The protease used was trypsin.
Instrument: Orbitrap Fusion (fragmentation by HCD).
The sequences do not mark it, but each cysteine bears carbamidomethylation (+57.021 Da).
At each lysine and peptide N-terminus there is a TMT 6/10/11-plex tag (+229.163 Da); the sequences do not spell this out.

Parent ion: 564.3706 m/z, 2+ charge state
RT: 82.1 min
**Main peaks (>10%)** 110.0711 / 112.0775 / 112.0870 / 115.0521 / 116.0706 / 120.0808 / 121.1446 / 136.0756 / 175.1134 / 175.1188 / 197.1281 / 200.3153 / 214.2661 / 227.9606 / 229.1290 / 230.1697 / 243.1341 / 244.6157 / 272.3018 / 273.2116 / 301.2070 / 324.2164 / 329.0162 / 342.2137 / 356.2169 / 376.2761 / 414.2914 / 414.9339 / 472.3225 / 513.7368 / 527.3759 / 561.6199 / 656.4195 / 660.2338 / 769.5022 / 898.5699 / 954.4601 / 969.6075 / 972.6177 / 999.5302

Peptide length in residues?
A total of 8 residues.

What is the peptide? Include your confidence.
AIIEILAR
Match confidence: 99%
Could also be: none found

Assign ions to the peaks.
ion	m/z
R-NH3 immonium	112.0870
y1	175.1188
y2-NH3	229.1290
intact tag	230.1697
int(IE)	243.1341
a1	273.2116
b1	301.2070
y3-NH3	342.2137
int(IIE)	356.2169
b2	414.2914
y4	472.3225
b3	527.3759
b4	656.4195
b5	769.5022

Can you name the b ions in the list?
b1, b2, b3, b4 and b5.

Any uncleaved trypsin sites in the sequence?
None were missed.

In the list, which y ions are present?
y1 and y4.

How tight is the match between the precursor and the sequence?
Against the calculated m/z of 564.3711, the error is -0.9 ppm.